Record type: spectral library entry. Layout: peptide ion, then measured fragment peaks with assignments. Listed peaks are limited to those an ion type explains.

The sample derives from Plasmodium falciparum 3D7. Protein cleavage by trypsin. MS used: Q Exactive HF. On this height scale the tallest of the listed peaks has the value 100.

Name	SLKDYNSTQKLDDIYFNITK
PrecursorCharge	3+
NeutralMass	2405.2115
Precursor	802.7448
Ion m/z	INTENSITY %	annotation
120.0808	13	immonium F
129.1021	100	y_1-18
130.0859	11	y_1-17
136.0751	18	immonium Y
147.1127	12	y_1
173.1285	47	a_2
201.1233	5	b_2
202.0813	4	int NS
229.1191	3	int LD
230.1498	6	y_2-18
244.1287	3	int KD
248.1596	26	y_2
262.1172	4	int FN
344.1436	4	int LDD
361.2426	4	y_3
444.2436	5	b_4
475.2837	10	y_4
607.3068	5	b_5
622.3657	3	y_5
785.4122	16	y_6
811.4022	6	b_14^2
1128.5592	11	y_9
1241.6556	12	y_10
Estimated confidence: 99%

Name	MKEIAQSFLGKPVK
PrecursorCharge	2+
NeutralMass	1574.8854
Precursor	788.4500
Ion m/z	INTENSITY %	annotation
120.0809	2	immonium F
129.1022	100	y_1-18
130.0860	5	y_1-17
147.1129	18	y_1
169.1337	12	int PV-28
186.1235	15	int GK
197.1279	10	int PV
200.1032	3	int AQ
235.1077	3	int SF
240.1345	7	int KE-18
243.1147	2	b_2-17
246.1814	6	y_2
258.1451	2	int KE
260.1426	28	b_2
299.2079	7	int LGK
313.1877	5	int IAQ
325.2241	5	y_3-18
343.2337	35	y_3
348.1910	6	int SFL
363.1663	5	int QSF
371.1749	11	b_3-18
371.2259	2	int KEI
389.1853	34	b_3
405.2121	2	int SFLG
446.2781	2	int FLGK
459.2271	3	b_8-18^2
471.3300	6	y_4
474.2749	5	a_4
502.2684	9	b_4
528.3475	13	y_5
545.3077	2	a_5
573.3157	4	b_5
641.4338	3	y_6
658.8856	2	y_12^2
722.9343	5	y_13^2
723.4298	5	y_13^2 M+1
875.5372	18	y_8
986.5700	6	y_9-17
1003.5909	8	y_9
1074.6288	25	y_10
1187.7244	13	y_11
1233.6621	2	b_11
1316.7690	9	y_12
1317.7633	12	y_12 M+1
Estimated confidence: 99%